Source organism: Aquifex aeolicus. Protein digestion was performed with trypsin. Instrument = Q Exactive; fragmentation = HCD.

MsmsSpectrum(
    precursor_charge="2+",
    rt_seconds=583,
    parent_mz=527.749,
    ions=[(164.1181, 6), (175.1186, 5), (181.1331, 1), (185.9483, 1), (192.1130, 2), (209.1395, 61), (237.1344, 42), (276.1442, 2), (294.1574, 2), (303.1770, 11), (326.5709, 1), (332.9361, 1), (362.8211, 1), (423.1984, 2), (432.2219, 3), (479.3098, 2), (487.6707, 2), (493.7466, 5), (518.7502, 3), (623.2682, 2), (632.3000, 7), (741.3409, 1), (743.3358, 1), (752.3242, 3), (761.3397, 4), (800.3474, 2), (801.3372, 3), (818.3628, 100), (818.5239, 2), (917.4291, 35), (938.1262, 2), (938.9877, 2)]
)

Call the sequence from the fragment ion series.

For precursor m/z 527.749 and charge 2+: neutral mass 1053.483 Da.

Here is the y series, read from the C-terminus and starting from water plus a proton (19.018):
y1 175.1186: +156.1008 = R
y2 303.1770: +128.0584 = Q
y3 432.2219: +129.0449 = E
y5 632.3000: +200.0781 = a gap, perhaps A + E
y6 761.3397: +129.0397 = E
y7 818.3628: +57.0231 = G
y8 917.4291: +99.0663 = V
Final y -> MH+: 137.06 = H

Stepping through the b ions from the N-terminus, beginning from a proton (1.007):
b2 237.1344: +236.1271 = a gap, perhaps H + V
b3 294.1574: +57.0230 = G
b4 423.1984: +129.0410 = E
b 752.3242: +329.1258 = an open gap
Subtract the last b ion from the whole peptide (MH+, less water): 284.16 = a gap, perhaps Q + R

Result: HVGE[200.0781 Da]EQR, incomplete where a mass is shown.

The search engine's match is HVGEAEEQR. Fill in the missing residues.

- AE: calculated 200.080, observed 200.0781
Total: 1053.484 Da calculated, 1053.483 Da from the precursor.

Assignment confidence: 99%
Peak identities: {"818.36": "y7", "209.14": "a2", "237.13": "b2", "917.43": "y8", "303.18": "y2", "632.30": "y5", "175.12": "y1", "761.34": "y6", "432.22": "y3", "752.32": "b7", "518.75": "precursor-H2O^2+", "801.34": "y7-NH3", "423.20": "b4", "800.35": "y7-H2O", "276.14": "b3-H2O", "294.16": "b3", "743.34": "y6-H2O"}